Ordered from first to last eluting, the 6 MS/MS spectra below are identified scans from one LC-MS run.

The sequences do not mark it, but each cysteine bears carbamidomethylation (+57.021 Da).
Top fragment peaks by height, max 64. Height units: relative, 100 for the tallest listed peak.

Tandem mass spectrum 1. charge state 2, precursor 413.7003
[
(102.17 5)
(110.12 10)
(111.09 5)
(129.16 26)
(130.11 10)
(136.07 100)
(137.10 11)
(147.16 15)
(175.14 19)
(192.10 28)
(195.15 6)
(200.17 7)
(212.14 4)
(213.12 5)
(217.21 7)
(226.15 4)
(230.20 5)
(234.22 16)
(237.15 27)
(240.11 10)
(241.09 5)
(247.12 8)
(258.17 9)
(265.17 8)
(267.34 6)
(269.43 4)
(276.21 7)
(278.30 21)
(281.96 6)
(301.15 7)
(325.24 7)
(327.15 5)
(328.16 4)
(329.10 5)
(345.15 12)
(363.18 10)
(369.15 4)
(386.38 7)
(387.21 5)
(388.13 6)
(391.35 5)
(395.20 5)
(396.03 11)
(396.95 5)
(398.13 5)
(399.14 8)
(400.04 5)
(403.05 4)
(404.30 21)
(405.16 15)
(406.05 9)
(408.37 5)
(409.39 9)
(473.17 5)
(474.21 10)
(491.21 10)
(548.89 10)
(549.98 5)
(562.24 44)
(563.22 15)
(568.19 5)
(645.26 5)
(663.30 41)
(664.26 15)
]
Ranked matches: {"YTAQESK": "99%"}
Annotation:
147.16 → y1
234.22 → y2
363.18 → y3
491.21 → y4
562.24 → y5
663.30 → y6
265.17 → b2
129.16 → y1-H2O
345.15 → y3-H2O
473.17 → y4-H2O
474.21 → y4-NH3
645.26 → y6-H2O
247.12 → b2-H2O
237.15 → a2
563.22 → y5 isotope
664.26 → y6 isotope

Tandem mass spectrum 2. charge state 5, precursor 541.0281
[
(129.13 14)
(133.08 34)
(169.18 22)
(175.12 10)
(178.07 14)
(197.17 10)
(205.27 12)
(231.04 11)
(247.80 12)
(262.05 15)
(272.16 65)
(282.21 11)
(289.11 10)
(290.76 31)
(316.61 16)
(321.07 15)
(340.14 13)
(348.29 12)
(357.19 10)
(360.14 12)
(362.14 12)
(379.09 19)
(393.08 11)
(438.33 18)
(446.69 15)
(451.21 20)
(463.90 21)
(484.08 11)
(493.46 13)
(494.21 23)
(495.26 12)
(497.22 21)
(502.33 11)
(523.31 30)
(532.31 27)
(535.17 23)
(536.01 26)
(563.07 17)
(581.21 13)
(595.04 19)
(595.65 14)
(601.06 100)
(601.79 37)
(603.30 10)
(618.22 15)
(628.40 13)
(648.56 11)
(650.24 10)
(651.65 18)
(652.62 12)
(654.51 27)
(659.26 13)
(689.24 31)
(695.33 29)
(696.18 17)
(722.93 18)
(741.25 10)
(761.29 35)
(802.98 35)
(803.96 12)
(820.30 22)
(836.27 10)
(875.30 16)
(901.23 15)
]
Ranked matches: {"HTTPGSCCPVCKDPTQSCMHQGR": "99%"}
Annotation:
175.12 → y1
360.14 → y3
497.22 → y4
628.40 → y5
875.30 → y7
722.93 → y12^2
802.98 → y13^2
601.06 → y15^3
340.14 → b3
494.21 → b5
247.80 → b5^2
581.21 → b6
741.25 → b7
451.21 → b8^2
901.23 → b8 or y15^2

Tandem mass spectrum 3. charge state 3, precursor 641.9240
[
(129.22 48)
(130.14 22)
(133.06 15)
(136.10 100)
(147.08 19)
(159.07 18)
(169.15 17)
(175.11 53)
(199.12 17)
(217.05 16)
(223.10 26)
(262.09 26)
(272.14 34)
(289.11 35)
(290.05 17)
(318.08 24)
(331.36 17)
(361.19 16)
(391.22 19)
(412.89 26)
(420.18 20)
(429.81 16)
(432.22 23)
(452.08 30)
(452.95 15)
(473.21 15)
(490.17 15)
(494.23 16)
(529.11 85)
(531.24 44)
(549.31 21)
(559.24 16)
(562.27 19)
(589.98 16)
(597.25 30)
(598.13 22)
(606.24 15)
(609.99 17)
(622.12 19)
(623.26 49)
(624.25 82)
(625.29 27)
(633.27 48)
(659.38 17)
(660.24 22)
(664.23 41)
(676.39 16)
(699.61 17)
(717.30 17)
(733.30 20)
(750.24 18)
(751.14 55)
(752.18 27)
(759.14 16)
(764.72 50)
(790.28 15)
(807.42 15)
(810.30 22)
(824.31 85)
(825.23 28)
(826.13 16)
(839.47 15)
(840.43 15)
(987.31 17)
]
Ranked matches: {"TCVTCEVSYCDECLK": "99%"}
Annotation:
147.08 → y1
420.18 → y3
549.31 → y4
664.23 → y5
824.31 → y6
412.89 → y6^2
987.31 → y7
494.23 → y7^2
262.09 → b2
361.19 → b3
622.12 → b5
751.14 → b6
733.30 → b6-H2O
136.10 → immonium Y
752.18 → b6 isotope
825.23 → y6 isotope

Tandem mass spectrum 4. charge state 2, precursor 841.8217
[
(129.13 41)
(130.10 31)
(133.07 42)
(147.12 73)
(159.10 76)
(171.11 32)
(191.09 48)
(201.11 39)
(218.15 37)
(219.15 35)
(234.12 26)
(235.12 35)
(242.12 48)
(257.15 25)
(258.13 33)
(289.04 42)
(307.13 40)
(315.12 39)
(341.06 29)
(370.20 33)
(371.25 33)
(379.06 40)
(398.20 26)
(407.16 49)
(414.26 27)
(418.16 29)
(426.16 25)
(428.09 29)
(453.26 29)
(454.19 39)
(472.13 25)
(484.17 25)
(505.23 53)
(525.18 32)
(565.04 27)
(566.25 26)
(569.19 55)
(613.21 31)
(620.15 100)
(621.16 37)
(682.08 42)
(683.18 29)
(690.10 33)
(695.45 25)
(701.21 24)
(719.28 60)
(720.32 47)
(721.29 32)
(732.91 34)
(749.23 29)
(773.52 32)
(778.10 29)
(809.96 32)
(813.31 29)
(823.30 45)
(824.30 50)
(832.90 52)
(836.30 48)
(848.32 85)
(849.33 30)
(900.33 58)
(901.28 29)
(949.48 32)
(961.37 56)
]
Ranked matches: {"M[Oxidation]ACGAEFSMLM[Oxidation]DCK": "98%"}
Annotation:
147.12 → y1
307.13 → y2
569.19 → y4
813.31 → y6
900.33 → y7
732.91 → y12^2
379.06 → b3
129.13 → y1-H2O
418.16 → b4-H2O
191.09 → a2
832.90 → precursor-H2O^2
901.28 → y7 isotope

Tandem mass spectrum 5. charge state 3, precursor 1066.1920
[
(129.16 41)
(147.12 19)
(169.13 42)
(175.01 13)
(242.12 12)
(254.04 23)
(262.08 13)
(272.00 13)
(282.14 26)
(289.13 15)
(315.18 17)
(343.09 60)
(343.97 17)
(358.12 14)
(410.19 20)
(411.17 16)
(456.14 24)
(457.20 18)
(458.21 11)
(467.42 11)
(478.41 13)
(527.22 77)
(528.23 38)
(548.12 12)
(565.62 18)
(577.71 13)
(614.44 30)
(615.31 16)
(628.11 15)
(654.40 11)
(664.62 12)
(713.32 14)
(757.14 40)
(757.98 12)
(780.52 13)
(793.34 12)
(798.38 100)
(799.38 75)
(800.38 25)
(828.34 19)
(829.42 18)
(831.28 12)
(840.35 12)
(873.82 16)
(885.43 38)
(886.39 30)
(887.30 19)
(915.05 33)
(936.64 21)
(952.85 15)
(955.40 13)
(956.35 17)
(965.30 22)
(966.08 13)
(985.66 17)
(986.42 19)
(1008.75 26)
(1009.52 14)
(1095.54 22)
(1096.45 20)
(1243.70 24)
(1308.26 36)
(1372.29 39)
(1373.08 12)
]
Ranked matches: {"SSPALKEDSVDVVLEDCKEPLSPSSPPTGR": "99%"}
Annotation:
527.22 → y5
798.38 → y8
885.43 → y9
1095.54 → y11
757.14 → y14^2
272.00 → b3
343.09 → b4
456.14 → b5
713.32 → b7
828.34 → b8
315.18 → y3-H2O
254.04 → b3-H2O
147.12 → a2
175.01 → b2 or y1

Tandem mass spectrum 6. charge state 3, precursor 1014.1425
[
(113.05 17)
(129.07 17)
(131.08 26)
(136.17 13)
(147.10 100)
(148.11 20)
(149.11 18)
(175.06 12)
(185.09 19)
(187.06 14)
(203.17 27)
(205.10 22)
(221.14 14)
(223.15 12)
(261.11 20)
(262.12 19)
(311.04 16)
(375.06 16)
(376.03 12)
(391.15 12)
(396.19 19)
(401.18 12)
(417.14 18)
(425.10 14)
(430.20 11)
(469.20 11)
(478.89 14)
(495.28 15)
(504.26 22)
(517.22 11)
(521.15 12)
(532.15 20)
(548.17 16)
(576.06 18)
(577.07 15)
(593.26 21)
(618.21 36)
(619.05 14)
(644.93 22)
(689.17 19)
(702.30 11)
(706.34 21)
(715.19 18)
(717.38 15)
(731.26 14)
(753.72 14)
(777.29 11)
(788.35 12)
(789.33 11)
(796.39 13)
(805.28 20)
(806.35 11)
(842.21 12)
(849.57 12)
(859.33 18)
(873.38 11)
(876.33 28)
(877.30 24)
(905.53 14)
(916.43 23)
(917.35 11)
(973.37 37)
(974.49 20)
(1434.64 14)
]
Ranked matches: {"YM[Oxidation]NPAIVAPDGFDIIDM[Oxidation]TAGGQINSNQR": "99%"}
Annotation:
175.06 → y1
417.14 → y3
504.26 → y4
618.21 → y5
731.26 → y6
859.33 → y7
430.20 → y7^2
916.43 → y8
311.04 → b2
425.10 → b3
593.26 → b5
706.34 → b6
805.28 → b7
876.33 → b8
147.10 → b2-H2O^2
689.17 → b6-NH3
777.29 → a7
973.37 → y9 or b9
619.05 → y5 isotope
806.35 → b7 isotope
917.35 → y8 isotope

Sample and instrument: The specimen is from Mus musculus. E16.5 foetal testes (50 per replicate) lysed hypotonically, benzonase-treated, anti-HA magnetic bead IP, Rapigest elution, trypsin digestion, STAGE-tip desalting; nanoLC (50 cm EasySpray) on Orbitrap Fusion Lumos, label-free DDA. Experimental condition: material: foetal testis; time: embryonic day 16.5; genotype: Spocd1 HA-tagged (Spocd1HA/+); treatment: benzonase; extract: anti-HA immunoprecipitation. The protein sample was treated with trypsin for digestion. How were the spectra acquired? On Orbitrap Fusion Lumos, using HCD. Low-resolution MS/MS; allow 0.5 m/z on fragment masses.